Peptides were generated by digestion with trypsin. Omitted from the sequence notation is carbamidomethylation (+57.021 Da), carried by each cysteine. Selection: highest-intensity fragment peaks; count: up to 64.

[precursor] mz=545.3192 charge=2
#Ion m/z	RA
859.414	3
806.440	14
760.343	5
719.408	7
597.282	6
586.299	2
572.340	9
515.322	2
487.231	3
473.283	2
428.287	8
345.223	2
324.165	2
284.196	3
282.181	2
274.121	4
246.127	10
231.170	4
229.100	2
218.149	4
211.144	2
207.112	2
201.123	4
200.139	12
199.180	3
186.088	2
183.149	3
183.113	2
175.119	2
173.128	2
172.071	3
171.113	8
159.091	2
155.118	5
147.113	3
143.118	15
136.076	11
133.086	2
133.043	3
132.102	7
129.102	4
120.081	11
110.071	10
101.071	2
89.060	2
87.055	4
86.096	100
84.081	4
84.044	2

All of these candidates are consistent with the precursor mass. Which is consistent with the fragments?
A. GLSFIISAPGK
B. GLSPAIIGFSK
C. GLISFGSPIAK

C. b and y ions matched in the spectrum: 3 for A, 2 for B and 9 for C.

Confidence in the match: secure
Ions assigned: Imm-L/I 86.10, a2 143.12, y8 806.44, y2-H2O 200.14, Imm-F 120.08, y6 572.34, y4 428.29, b2 171.11, y7 719.41, y1-H2O 129.10, y2 218.15, y2-NH3 201.12, Imm-K-NH3 84.08, PI-CO internal 183.15, y1 147.11, b3 284.20, PI internal 211.14, PIA internal 282.18, y5 515.32